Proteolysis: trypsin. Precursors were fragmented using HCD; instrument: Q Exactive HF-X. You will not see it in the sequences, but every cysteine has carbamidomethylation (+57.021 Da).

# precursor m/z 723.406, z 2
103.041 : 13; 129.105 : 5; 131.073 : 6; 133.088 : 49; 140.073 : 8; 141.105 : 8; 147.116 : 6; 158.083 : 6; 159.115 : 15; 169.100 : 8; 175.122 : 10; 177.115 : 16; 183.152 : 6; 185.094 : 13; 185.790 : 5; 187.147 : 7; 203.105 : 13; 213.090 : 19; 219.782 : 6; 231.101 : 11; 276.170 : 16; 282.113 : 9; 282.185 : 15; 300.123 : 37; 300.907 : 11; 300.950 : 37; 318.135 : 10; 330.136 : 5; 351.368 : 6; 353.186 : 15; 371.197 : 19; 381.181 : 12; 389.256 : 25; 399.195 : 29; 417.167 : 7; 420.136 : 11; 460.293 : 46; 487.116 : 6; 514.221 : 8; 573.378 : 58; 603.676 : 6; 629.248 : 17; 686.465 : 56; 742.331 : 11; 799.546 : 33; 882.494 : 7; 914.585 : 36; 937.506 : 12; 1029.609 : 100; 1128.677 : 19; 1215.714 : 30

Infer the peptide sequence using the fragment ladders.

From precursor m/z 723.406 and charge 2+, the neutral mass comes to 1444.797 Da.

y ladder as read from the C-terminus, with water plus a proton (19.018) as the base:
y1 175.122: +156.104 = R
y2 276.170: +101.048 = T
y3 389.256: +113.086 = L/I
y4 460.293: +71.037 = A
y5 573.378: +113.085 = L/I
y6 686.465: +113.087 = L/I
y7 799.546: +113.081 = L/I
y8 914.585: +115.039 = D
y9 1029.609: +115.024 = D
y10 1128.677: +99.068 = V
y11 1215.714: +87.037 = S
What is left from the last y ion to MH+: 230.09 = a gap consistent with E + T, or M + V

b fragments, read from the N-terminus, starting with one proton (1.007):
b2 231.101: +230.094 = a gap consistent with E + T, or M + V
b3 318.135: +87.034 = S

Partial sequence: [gap 230.094]SVDDLLLALTR. I and L are not distinguished.

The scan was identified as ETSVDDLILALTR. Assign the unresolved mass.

ET weighs 230.090, for the gap of 230.094.
Total: 1444.777 Da calculated, 1444.797 Da from the precursor.

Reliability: 99%
Fragment matches: 175.122 y1, 276.170 y2, 389.256 y3, 460.293 y4, 573.378 y5, 686.465 y6, 799.546 y7, 914.585 y8, 1029.609 y9, 1128.677 y10, 1215.714 y11, 231.101 b2, 318.135 b3, 213.090 b2-18, 300.123 b3-18, 399.195 b4-18, 514.221 b5-18, 629.248 b6-18, 742.331 b7-18, 203.105 a2, 330.136 int(VDD), 417.167 int(SVDD)